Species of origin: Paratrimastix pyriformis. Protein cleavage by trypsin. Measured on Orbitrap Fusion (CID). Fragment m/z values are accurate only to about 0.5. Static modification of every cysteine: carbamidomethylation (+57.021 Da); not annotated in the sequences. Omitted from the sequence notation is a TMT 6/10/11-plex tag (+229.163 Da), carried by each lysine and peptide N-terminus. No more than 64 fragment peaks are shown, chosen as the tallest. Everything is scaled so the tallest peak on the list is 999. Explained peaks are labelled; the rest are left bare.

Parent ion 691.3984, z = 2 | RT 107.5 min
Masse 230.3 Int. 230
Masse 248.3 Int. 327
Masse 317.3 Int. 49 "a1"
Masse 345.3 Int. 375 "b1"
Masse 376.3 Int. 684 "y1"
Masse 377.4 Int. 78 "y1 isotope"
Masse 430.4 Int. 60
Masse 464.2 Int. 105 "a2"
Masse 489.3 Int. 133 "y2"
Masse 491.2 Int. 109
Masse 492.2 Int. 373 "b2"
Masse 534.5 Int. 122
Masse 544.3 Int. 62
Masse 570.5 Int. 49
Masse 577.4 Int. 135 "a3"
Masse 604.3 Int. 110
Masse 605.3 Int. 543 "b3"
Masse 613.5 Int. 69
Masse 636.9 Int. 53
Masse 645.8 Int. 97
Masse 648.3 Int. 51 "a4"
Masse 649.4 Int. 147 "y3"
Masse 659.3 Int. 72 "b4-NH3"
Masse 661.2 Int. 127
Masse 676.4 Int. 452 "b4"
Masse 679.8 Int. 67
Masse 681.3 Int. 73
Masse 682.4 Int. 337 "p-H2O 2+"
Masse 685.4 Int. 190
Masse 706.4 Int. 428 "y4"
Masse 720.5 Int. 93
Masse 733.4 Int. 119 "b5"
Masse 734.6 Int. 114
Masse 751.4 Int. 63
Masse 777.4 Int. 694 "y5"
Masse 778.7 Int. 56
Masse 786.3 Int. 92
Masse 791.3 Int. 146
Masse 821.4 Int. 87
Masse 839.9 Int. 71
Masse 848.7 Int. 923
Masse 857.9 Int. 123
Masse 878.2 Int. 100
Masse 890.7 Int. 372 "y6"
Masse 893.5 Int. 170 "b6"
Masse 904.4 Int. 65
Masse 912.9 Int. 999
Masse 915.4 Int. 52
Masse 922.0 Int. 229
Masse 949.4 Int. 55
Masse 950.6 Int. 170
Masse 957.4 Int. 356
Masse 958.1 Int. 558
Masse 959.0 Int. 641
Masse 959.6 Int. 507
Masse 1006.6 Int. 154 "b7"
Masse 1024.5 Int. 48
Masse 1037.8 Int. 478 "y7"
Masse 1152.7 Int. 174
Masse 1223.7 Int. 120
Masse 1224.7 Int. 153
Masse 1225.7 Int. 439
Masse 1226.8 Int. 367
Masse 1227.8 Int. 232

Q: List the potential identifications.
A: DFLAGCLK
Certainty: firm, 99%